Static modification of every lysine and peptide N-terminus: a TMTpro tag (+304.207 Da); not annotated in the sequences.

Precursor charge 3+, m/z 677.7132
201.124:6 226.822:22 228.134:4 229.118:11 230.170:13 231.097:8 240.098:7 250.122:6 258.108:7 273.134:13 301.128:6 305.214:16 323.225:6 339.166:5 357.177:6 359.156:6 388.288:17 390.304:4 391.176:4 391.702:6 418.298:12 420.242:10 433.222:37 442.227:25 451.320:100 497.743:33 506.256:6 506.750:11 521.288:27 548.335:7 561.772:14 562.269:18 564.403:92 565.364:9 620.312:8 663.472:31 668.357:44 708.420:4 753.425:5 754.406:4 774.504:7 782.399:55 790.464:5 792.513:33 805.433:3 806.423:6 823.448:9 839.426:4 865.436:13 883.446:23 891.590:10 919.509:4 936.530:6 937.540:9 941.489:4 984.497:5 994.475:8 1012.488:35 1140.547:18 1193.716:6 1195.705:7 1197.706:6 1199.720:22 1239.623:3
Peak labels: 451.320 is y1 | 564.403 is y2 | 782.399 is b4 | 668.357 is b3 | 1012.488 is b6 | 792.513 is y4 | 663.472 is y3 | 521.288 is b2 | 883.446 is b5 | 1140.547 is b7 | 305.214 is intact tag | 865.436 is b5-H2O | 229.118 is internal VE | 420.242 is b1 | 891.590 is y5 | 231.097 is internal TE | 994.475 is b6-H2O | 774.504 is y4-H2O | 258.108 is internal EQ | 240.098 is internal EQ-H2O | 357.177 is internal EQV | 201.124 is internal VE-CO | 359.156 is internal TEQ | 984.497 is a6 | 339.166 is internal EQV-H2O | 228.134 is internal QV | 754.406 is a4 | 1239.623 is b8
Assignment: DTFNTEQVEVIK (0.99)
Elemental formula: C78[13C]14H149N17[15N]4O29; Calculated mass: 2030.1181 Da; Explained intensity: 61%; Bond coverage: 11 of 11; Neutral mass: 2030.118 Da; Residues the ladder does not order: none

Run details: The digesting enzyme was trypsin. Acquired on Orbitrap Fusion Lumos.